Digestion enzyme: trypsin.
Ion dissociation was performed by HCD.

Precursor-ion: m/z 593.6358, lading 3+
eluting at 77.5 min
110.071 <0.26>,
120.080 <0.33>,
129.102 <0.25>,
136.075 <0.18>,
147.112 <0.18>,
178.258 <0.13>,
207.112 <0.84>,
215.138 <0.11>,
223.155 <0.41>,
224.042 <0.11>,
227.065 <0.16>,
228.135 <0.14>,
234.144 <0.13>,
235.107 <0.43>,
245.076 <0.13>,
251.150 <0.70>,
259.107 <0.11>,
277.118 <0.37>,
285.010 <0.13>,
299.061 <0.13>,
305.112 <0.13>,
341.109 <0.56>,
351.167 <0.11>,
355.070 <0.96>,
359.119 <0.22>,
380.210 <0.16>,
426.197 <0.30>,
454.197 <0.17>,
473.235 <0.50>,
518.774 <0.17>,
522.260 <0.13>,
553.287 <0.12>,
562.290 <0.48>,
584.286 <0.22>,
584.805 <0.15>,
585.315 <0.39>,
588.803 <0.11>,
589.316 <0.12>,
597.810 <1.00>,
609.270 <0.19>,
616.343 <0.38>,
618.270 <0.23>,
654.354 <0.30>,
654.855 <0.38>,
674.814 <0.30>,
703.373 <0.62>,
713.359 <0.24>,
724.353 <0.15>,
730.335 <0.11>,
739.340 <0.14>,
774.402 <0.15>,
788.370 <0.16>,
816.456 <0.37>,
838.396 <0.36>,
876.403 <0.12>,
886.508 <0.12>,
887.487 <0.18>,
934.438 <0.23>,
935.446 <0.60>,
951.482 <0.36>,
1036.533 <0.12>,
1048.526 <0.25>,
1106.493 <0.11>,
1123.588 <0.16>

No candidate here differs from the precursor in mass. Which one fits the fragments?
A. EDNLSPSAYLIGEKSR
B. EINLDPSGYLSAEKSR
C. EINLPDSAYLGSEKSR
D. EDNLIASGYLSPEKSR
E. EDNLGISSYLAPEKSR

D

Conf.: 99%
Ion assignments: y11++ (597.810), y6 (703.373), b3-H2O (341.109), y10++ (562.290), y12++ 13C (654.855), y5 (616.343), y7 (816.456), y12++ (654.354), b3 (359.119), imm(Y) (136.075), y9++ (518.774), b4-H2O (454.197), b2-H2O (227.065), y10 (1123.588), b2 (245.076), y10-H2O++ (553.287), y9 (1036.533), y11-H2O++ (588.803)